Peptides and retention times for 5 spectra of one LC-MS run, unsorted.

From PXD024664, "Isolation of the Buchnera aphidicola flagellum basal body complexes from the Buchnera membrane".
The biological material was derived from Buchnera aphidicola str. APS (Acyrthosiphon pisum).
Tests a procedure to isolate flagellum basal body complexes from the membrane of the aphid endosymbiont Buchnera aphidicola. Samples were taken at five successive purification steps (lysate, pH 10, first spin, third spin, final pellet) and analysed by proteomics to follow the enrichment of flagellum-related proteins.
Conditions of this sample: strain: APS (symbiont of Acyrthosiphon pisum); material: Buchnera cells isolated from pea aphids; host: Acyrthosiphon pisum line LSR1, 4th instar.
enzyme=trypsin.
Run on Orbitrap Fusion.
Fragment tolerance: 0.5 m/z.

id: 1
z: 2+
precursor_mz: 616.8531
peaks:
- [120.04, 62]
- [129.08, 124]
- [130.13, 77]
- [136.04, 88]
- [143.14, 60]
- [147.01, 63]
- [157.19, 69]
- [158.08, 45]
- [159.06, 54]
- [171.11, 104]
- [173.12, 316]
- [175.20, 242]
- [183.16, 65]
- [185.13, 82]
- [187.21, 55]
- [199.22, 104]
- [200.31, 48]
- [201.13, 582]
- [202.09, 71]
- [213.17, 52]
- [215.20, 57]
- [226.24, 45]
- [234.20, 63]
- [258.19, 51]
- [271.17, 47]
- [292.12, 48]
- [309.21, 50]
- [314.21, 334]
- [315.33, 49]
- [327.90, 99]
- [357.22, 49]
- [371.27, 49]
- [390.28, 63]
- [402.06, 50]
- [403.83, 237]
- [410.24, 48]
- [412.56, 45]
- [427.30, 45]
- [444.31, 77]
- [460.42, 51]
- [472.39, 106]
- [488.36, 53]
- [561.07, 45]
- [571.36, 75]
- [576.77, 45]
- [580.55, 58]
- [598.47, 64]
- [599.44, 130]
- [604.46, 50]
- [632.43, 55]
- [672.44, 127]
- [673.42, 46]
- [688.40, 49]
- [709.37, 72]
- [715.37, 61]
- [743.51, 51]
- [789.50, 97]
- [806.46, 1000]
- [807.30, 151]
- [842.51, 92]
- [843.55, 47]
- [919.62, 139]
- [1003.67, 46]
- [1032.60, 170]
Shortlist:
1. TVLIPYENKR (0.99)
Fragment assignments:
| m/z | ion |
|---|---|
| 136.04 | immonium Y |
| 157.19 | y1-H2O |
| 173.12 | a2 |
| 175.20 | y1 |
| 183.16 | b2-H2O |
| 201.13 | b2 |
| 314.21 | b3 |
| 403.83 | y6²⁺ |
| 427.30 | b4 |
| 709.37 | y5 |
| 789.50 | y6-NH3 |
| 806.46 | y6 |
| 807.30 | y6 M+1 |
| 919.62 | y7 |
| 1032.60 | y8 |
RT: 22.0 min

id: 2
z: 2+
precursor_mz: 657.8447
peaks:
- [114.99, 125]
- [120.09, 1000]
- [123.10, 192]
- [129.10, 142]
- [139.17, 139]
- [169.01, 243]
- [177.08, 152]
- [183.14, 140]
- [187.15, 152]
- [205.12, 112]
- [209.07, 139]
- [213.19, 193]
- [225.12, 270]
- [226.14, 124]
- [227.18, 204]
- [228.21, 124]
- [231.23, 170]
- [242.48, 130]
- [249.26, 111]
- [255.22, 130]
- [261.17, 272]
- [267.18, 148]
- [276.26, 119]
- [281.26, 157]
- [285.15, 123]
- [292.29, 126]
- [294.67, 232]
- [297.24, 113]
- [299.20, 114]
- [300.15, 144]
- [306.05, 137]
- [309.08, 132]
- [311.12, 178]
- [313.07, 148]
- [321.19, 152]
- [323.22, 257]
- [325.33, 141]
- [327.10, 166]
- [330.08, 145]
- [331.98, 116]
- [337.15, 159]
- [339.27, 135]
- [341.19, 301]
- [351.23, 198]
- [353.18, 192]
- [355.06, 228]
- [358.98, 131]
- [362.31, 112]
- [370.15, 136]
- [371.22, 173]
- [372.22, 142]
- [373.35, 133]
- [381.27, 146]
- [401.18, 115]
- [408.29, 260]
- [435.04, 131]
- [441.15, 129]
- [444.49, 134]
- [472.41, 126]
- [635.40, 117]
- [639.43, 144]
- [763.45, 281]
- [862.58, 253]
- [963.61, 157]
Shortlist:
1. FGFTVQNIFNK (0.99)
Fragment assignments:
| m/z | ion |
|---|---|
| 177.08 | a2 |
| 187.15 | b2-H2O |
| 205.12 | b2 |
| 261.17 | y2 |
| 408.29 | y3 |
| 635.40 | y5 |
| 763.45 | y6 |
| 862.58 | y7 |
| 963.61 | y8 |
RT: 44.9 min

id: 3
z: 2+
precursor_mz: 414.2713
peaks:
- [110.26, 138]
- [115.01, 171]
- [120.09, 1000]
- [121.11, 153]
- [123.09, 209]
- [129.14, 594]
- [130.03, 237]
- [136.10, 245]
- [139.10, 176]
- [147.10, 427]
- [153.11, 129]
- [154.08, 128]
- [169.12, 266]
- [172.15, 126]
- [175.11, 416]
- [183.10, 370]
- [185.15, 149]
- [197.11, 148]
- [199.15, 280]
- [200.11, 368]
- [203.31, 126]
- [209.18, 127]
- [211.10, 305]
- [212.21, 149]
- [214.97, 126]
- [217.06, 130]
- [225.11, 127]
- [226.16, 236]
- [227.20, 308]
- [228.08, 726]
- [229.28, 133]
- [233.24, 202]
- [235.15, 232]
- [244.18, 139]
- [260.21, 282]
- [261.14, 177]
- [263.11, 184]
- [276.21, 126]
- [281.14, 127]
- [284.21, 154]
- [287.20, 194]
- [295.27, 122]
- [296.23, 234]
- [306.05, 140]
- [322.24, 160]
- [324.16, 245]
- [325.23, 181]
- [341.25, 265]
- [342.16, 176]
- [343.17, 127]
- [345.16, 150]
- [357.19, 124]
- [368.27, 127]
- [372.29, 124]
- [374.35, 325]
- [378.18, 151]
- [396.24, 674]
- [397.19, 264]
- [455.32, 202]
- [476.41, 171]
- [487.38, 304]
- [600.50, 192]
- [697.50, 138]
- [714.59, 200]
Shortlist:
1. LNIINIK (0.85)
2. INILNIK (0.05)
3. INLINLK (0.05)
Fragment assignments (top candidate):
| m/z | ion |
|---|---|
| 129.14 | y1-H2O |
| 147.10 | y1 |
| 200.11 | a2 |
| 211.10 | b2-NH3 |
| 228.08 | b2 |
| 244.18 | y4²⁺ |
| 260.21 | y2 |
| 324.16 | b3-NH3 |
| 341.25 | b3 |
| 357.19 | y3-NH3 |
| 374.35 | y3 |
| 487.38 | y4 |
| 600.50 | y5 |
| 714.59 | y6 |
RT: 30.0 min

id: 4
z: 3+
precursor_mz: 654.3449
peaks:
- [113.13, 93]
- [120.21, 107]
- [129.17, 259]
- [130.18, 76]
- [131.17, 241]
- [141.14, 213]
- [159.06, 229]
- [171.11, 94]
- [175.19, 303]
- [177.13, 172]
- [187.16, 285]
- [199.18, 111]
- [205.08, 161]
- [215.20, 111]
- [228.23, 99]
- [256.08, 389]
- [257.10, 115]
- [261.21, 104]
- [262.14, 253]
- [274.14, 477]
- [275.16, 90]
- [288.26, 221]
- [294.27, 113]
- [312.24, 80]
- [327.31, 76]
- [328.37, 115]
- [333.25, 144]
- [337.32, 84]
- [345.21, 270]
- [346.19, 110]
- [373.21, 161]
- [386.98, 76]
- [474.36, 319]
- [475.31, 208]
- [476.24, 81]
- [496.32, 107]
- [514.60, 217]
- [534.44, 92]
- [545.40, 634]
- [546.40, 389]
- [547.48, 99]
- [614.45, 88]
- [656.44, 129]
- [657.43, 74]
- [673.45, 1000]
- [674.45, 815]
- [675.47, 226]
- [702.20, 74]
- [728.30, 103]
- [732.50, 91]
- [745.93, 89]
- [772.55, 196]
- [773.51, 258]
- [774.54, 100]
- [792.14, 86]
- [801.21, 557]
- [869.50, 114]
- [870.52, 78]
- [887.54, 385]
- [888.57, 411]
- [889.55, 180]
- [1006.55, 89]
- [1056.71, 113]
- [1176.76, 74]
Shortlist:
1. GFGVPTLIAVHHENDINK (0.99)
Fragment assignments:
| m/z | ion |
|---|---|
| 120.21 | immonium F |
| 129.17 | y1-H2O |
| 131.17 | y2²⁺ |
| 177.13 | a2 |
| 187.16 | b2-H2O |
| 205.08 | b2 |
| 261.21 | y2 |
| 262.14 | b3 |
| 386.98 | y10-H2O³⁺ |
| 534.44 | y14³⁺ |
| 702.20 | y12²⁺ |
| 732.50 | y6 |
| 801.21 | y14²⁺ |
| 869.50 | y7 |
| 870.52 | y7 M+1 |
| 1006.55 | y8 |
| 1176.76 | y10 |
RT: 31.1 min

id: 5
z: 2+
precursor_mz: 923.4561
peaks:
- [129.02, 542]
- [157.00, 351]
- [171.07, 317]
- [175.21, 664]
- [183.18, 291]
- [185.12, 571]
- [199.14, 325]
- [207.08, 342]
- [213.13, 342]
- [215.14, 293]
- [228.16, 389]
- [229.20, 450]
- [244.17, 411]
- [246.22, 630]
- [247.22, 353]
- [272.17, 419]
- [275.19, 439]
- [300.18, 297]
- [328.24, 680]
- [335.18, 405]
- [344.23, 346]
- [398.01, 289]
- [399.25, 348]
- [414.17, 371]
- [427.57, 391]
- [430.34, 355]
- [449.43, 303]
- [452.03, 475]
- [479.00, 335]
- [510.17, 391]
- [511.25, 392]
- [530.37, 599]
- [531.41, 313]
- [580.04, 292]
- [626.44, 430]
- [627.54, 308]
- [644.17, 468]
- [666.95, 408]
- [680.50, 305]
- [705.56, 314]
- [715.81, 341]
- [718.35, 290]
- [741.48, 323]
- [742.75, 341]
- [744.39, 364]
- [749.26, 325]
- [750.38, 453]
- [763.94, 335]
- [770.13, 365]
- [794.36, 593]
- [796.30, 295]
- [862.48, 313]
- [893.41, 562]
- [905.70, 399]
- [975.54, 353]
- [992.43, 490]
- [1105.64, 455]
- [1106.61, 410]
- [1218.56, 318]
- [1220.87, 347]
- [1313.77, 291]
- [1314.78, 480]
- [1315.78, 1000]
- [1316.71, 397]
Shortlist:
1. LVDVAQDLVVTQDDC[+57.0215]R (0.99)
Fragment assignments:
| m/z | ion |
|---|---|
| 175.21 | y1 |
| 185.12 | a2 |
| 213.13 | b2 |
| 300.18 | a3 |
| 328.24 | b3 |
| 335.18 | y2 |
| 626.44 | b6 |
| 741.48 | b7 |
| 794.36 | y6 |
| 893.41 | y7 |
| 992.43 | y8 |
| 1105.64 | y9 |
RT: 37.1 min